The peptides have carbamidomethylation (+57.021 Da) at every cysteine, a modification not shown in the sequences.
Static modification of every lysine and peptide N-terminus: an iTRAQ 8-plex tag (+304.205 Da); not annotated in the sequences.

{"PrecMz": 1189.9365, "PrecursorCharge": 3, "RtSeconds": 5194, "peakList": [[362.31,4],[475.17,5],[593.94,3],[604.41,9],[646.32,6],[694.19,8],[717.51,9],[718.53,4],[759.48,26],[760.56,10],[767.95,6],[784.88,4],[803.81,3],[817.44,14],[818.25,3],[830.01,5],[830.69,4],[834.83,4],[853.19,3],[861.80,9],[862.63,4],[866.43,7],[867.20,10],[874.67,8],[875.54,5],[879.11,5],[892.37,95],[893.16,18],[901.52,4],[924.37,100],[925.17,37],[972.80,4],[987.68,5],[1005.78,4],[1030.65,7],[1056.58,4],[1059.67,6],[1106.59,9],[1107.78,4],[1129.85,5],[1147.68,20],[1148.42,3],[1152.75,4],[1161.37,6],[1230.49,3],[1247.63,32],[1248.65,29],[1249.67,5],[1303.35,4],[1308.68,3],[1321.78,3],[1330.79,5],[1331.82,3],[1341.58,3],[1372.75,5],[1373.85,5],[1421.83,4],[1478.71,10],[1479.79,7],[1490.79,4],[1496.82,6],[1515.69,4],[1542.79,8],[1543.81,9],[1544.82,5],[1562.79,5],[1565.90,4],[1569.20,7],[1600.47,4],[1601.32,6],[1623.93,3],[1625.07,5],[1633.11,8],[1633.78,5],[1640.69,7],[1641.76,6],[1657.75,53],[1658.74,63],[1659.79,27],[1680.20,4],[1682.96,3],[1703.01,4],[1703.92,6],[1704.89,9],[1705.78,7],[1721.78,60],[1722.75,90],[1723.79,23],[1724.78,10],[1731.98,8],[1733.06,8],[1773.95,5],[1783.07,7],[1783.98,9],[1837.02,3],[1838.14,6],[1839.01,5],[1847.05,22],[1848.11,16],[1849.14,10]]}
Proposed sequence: GLEILAERAEM(+15.99)VVDPETM(+15.99)PYLDIANQTGR (firm, 99%)
Modified residues: oxidation on M11 and oxidation on M18; Molecular formula: C146[13C]7H251N40[15N]O52S2; Calculated monoisotopic mass: 3566.7903 Da; Mass error: -0.7 ppm; Explained intensity: 37%; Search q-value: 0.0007
Peak assignments:
362.31 → b1
593.94 → b8 2+
604.41 → b3
646.32 → y6
717.51 → b4
718.53 → b4 isotope
759.48 → y7
760.56 → y7 isotope
817.44 → b12 2+
830.69 → b5
861.80 → y15 2+
901.52 → b6
924.37 → b14 2+
972.80 → b15 2+
987.68 → y9
1030.65 → b7
1161.37 → b18 2+
1247.63 → y11
1248.65 → y11 isotope
1478.71 → y13-NH3
1479.79 → y13-NH3 isotope
1704.89 → y15-NH3
1705.78 → y15-NH3 isotope
1721.78 → y15
1731.98 → b13
1733.06 → b13 isotope
1837.02 → y16
1847.05 → b14
1848.11 → b14 isotope

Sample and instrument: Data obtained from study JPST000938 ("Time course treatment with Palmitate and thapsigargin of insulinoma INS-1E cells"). Sample source (organism): Rattus rattus. Recorded for this sample: material: INS-1E insulinoma cells; strain: INS-1E. enzyme=trypsin. Which instrument and fragmentation? LTQ Orbitrap Velos and CID. Fragment masses are of low resolution, good to about 0.5 m/z.